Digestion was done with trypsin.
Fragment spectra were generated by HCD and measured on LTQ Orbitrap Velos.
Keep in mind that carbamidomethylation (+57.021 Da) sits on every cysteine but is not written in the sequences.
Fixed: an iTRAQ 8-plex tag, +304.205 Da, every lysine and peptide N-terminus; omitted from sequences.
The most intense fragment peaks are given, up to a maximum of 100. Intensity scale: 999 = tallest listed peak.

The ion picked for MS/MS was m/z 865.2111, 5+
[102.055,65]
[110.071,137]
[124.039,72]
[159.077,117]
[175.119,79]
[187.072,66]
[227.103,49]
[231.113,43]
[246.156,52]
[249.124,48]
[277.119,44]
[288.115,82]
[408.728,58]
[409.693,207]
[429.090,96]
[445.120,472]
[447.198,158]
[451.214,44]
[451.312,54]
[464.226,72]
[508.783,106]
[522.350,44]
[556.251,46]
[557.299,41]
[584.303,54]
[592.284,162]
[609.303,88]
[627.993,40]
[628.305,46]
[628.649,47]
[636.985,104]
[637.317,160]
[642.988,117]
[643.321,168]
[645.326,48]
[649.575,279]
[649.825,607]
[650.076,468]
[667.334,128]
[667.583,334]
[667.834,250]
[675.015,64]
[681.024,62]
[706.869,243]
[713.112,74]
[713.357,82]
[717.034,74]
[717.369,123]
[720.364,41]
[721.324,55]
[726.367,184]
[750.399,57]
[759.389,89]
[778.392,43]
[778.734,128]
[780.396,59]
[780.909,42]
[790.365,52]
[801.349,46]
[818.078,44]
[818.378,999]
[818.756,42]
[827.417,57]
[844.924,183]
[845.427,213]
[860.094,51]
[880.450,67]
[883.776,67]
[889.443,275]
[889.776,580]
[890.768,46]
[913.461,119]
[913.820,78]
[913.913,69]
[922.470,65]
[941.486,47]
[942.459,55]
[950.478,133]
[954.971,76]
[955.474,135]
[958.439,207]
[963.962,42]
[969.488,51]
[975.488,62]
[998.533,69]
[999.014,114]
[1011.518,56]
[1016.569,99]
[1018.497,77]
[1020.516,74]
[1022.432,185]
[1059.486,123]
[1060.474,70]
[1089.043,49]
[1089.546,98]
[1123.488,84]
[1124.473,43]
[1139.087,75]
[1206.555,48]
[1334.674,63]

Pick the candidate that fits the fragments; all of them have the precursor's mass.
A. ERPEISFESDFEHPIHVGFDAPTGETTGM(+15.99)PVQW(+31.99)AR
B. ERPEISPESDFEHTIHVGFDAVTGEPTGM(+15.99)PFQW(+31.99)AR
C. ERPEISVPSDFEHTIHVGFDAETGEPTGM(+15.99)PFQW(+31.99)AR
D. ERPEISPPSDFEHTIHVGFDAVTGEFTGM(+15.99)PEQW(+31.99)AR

The peptide is ERPEISPPSDFEHTIHVGFDAVTGEFTGM(+15.99)PEQW(+31.99)AR (D). b and y ions matched to peaks: 8 for A, 8 for B, 8 for C and 27 for D.

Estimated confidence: highly likely
Identified fragments: Imm-E at 102.055, Imm-H at 110.071, y1 at 175.119, y2 at 246.156, internal TGE at 288.115, b4++ at 408.728, y6++ at 409.693, y3-NH3 at 447.198, y3 at 464.226, b6++ at 508.783, y4 at 592.284, b13+++ at 609.303, b14+++ at 642.988, b14+++ isotope at 643.321, b10++ at 706.869, y5 at 721.324, b16+++ at 726.367, b17+++ at 759.389, b18+++ at 778.392, b11++ at 780.396, b11++ isotope at 780.909, y6-NH3 at 801.349, y6 at 818.378, b19+++ at 827.417, b12++ at 844.924, b12++ isotope at 845.427, b21+++ at 889.443, b21+++ isotope at 889.776, b13++ at 913.461, b22+++ at 922.470, b14-H2O++ at 954.971, b14-NH3++ at 955.474, y8-CH4SO at 958.439, b14++ at 963.962, b15-H2O++ at 1011.518, b6 at 1016.569, b15++ at 1020.516, y8 at 1022.432, y9-CH4SO at 1059.486, y9-CH4SO isotope at 1060.474, b16++ at 1089.043, b16++ isotope at 1089.546, y9 at 1123.488, y9 isotope at 1124.473, y10-CH4SO at 1206.555